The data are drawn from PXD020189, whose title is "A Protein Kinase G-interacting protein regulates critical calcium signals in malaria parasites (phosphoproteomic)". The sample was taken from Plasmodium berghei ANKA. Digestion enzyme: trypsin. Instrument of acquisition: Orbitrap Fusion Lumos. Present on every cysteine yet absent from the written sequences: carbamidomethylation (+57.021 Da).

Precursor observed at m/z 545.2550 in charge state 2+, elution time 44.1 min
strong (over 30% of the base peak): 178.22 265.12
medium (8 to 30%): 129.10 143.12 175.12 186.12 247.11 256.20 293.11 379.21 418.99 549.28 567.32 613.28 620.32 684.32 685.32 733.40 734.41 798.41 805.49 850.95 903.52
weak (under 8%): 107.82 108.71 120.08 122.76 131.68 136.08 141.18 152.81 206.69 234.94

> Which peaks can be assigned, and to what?
y1+ at 175.12 | y3+ at 379.21 | y5+ at 613.28 | y6+ at 684.32 | b2+ at 293.11 | y5-CH4SO+ at 549.28 | y6-CH4SO+ at 620.32 | y7-CH4SO+ at 733.40 | a2+ at 265.12 | immonium F at 120.08 | immonium Y at 136.08

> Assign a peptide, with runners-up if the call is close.
EYLASM[+15.9949]GFR
Reliability: 99%